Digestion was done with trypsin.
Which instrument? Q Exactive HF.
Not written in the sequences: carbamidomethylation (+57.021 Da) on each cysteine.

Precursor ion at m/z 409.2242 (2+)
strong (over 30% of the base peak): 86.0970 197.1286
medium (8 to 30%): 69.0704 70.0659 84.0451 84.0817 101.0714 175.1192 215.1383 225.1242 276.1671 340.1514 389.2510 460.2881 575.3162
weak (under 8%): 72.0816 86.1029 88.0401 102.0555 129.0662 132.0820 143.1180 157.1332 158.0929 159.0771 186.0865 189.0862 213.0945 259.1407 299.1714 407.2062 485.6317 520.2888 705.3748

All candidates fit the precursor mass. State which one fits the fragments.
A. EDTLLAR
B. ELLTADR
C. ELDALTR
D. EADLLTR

C fits best.

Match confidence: 99%
Marked peaks: {"84.0451": "imm(E-H2O)", "86.0970": "imm(L/I)", "88.0401": "imm(D)", "102.0555": "a1", "158.0929": "y1-NH3", "175.1192": "y1", "215.1383": "a2", "225.1242": "b2-H2O", "259.1407": "y2-NH3", "276.1671": "y2", "340.1514": "b3-H2O", "389.2510": "y3", "460.2881": "y4", "575.3162": "y5"}
Probably co-isolated: IGQLTMR/2 at m/z 409.73, with b3 299.1714, y3 407.2062, y4 520.2888, y6 705.3748